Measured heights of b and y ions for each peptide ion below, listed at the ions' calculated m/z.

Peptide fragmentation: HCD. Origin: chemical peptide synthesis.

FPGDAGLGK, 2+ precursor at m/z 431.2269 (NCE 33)
147.11 17 y1+
204.13 36 y2+
245.13 5 b2+
302.15 1 b3+
317.22 7 y3+
357.69 100 y8++
374.24 11 y4+
445.28 24 y5+
545.24 2 b6+
560.30 12 y6+
617.33 71 y7+
714.38 33 y8+

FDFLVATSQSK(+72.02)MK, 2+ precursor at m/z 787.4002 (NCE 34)
147.11 48 y1+
263.10 55 b2+
410.17 80 b3+
478.27 26 y3+
565.30 25 y4+
693.36 19 y5+
693.36 19 b6+
780.39 22 y6+
881.44 60 y7+
881.44 60 b8+
952.48 100 y8+
1051.55 64 y9+

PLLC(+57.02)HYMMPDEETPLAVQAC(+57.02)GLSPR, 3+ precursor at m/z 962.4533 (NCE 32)
175.12 50 y1+
211.14 43 b2+
272.17 71 y2+
324.23 3 b3+
359.20 100 y3+
472.29 6 y4+
494.26 10 y9++
529.31 19 y5+
586.32 4 y11++
621.32 14 b5+
634.84 49 y12++
689.34 46 y6+
694.30 27 b11++
760.38 64 y7+
784.38 3 b6+
857.87 8 b14++
888.44 70 y8+
914.41 6 b15++
915.42 54 b7+
987.50 56 y9+
999.46 6 b17++
1046.46 80 b8+
1058.54 69 y10+
1143.51 19 b9+
1171.63 19 y11+
1258.54 3 b10+
1268.68 81 y12+
1369.73 11 y13+
1387.58 31 b11+
1394.65 5 y24++
1516.63 37 b12+
1617.67 14 b13+
1627.81 11 y15+

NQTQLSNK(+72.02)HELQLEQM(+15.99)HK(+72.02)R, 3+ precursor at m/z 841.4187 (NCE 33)
175.12 50 y1+
243.11 100 b2+
344.16 19 b3+
375.24 17 y2+
394.20 7 y5++
472.22 10 b4+
512.29 20 y3+
635.83 9 y9++
659.33 15 y4+
768.88 20 y11++
786.37 9 b7+
787.39 25 y5+
868.94 19 y12++
916.43 26 y6+
925.96 17 y13++
969.48 66 y14++
1026.02 46 y15++
1029.51 29 y7+
1090.05 18 y16++
1123.55 15 b9+
1140.57 58 y17++
1157.57 21 y8+
1270.66 24 y9+
1399.70 17 y10+
1536.76 10 y11+